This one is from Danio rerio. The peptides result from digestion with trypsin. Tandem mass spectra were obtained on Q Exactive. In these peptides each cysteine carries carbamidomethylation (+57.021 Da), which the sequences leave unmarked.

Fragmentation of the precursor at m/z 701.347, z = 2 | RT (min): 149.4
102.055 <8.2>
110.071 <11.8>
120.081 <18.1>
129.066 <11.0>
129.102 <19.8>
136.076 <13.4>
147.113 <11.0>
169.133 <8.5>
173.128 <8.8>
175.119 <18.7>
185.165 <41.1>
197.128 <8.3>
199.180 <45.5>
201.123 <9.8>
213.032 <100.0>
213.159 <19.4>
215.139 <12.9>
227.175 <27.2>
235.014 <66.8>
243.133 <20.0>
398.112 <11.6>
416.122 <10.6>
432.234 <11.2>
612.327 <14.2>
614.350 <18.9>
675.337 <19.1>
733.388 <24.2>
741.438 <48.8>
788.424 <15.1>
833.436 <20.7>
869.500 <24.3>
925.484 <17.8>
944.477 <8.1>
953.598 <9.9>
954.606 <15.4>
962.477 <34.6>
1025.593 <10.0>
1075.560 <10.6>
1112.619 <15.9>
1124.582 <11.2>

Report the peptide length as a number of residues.
Peptide length = 12 residues.

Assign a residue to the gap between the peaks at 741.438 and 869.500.
gap=128.062; residue=glutamine (Q); residue mass=128.059

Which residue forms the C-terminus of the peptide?
Arginine, R.

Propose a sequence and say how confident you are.
ECSGVQPVLWAR (good, 90%)

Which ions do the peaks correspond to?
175.119 [y1 +R], 432.234 [y3 +WA], 741.438 [y6 +PVL], 869.500 [y7 +Q], 1025.593 [y9 +GV], 1112.619 [y10 +S], 416.122 [b4-H2O], 102.055 [a1]